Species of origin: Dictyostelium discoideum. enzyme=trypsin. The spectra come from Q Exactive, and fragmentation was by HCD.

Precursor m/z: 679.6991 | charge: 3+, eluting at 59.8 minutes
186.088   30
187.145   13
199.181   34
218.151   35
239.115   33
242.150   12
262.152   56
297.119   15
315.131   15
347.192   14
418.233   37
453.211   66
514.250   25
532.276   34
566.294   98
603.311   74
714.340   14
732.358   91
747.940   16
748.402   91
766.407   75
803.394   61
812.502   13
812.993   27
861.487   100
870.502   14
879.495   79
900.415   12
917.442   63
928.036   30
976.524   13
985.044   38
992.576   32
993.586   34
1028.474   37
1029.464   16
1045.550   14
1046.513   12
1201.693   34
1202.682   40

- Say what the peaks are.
  internal-NA = 186.088, y2 = 218.151, internal-LQ = 242.150, internal-NAE-18 = 297.119, internal-NAE = 315.131, y3 = 347.192, y4 = 418.233, b4 = 453.211, y10-18^2 = 514.250, y5 = 532.276, b5 = 566.294, y6 = 603.311, y7-18 = 714.340, y7 = 732.358, b7-18 = 748.402, b7 = 766.407, y8 = 803.394, b8-18 = 861.487, b8 = 879.495, y9-17 = 900.415, y9 = 917.442, b9 = 992.576, b9 isotope = 993.586, y10-17 = 1028.474

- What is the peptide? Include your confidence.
  * SVEHILSLLQNAEANAEAK: 99%

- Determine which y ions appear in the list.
  y2, y3, y4, y5, y6, y7, y8 and y9.